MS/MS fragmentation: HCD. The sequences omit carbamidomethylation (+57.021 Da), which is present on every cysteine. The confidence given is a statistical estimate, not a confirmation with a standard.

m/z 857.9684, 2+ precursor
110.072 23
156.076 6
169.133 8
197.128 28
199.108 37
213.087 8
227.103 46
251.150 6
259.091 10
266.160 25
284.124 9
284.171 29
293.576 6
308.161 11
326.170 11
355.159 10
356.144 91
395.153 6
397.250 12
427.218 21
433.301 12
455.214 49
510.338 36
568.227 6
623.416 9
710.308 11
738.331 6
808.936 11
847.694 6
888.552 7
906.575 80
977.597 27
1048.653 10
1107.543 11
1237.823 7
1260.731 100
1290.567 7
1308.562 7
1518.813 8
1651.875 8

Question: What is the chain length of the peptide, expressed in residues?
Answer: 16 amino acid residues.

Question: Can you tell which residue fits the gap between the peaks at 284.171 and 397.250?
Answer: The gap amounts to 113.079; the matching residue is leucine or isoleucine (L/I) at residue mass 113.084.

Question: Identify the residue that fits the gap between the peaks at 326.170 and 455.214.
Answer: Delta = 129.044; match: glutamate (E) (residue mass 129.043).

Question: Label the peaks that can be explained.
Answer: 1260.731 (y12) | 356.144 (internal PEE) | 906.575 (y8) | 455.214 (b4) | 227.103 (internal PE) | 199.108 (internal PE-CO) | 510.338 (y4) | 284.171 (y2) | 197.128 (b2) | 266.160 (y2-H2O) | 110.072 (immonium H) | 427.218 (a4) | 397.250 (y3) | 308.161 (b3-H2O) | 326.170 (b3) | 355.159 (internal PDAA) | 259.091 (internal EE) | 1048.653 (y10) | 284.124 (internal PDA) | 623.416 (internal PSLVLI) | 169.133 (a2) | 213.087 (internal PD) | 1518.813 (y14) | 888.552 (y8-H2O) | 738.331 (b7) | 251.150 (internal IH) | 568.227 (internal PEEPD)

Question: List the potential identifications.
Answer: {"VPEEPDAAPSLVLIHK": "99%"}

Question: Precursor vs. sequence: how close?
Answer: The error is -4.6 ppm relative to the theoretical m/z of 857.9723.

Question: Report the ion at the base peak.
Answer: The identity of the m/z 1260.731 peak is y12: the last 12 residues (PDAAPSLVLIHK), charge 1+.